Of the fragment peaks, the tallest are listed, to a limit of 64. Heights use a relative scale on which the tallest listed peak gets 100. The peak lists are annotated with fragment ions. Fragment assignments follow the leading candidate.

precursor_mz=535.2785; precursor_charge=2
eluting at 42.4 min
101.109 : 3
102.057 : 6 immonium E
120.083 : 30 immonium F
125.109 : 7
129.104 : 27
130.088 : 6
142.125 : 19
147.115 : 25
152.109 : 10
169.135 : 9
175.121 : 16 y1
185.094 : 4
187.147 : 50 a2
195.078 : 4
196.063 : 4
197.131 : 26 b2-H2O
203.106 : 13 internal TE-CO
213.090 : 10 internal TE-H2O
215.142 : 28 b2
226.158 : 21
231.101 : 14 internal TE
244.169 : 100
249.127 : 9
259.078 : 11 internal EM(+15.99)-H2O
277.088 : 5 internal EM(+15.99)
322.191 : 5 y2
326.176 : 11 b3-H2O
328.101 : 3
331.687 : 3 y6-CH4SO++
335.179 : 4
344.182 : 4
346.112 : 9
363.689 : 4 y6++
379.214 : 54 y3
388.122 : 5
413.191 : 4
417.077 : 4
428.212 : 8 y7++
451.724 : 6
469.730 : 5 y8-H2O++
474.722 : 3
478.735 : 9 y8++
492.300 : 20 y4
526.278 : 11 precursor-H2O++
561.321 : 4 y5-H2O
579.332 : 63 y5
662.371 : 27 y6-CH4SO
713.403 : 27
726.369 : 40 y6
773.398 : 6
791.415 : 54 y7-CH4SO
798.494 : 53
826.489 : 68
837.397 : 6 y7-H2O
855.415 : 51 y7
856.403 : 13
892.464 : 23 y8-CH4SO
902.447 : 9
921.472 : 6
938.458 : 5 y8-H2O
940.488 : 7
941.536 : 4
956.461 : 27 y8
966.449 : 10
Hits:
#1 LTEM(+15.99)SLGFR (99%)
Mods: oxidation on M4; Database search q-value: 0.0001; Taxon: Leuconostoc gelidum; Precursor neutral mass: 1068.542 Da

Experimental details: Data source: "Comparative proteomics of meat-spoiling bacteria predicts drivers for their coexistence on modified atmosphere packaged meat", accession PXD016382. The protease used was trypsin. The instrument was Q Exactive HF-X, and the fragmentation method was HCD.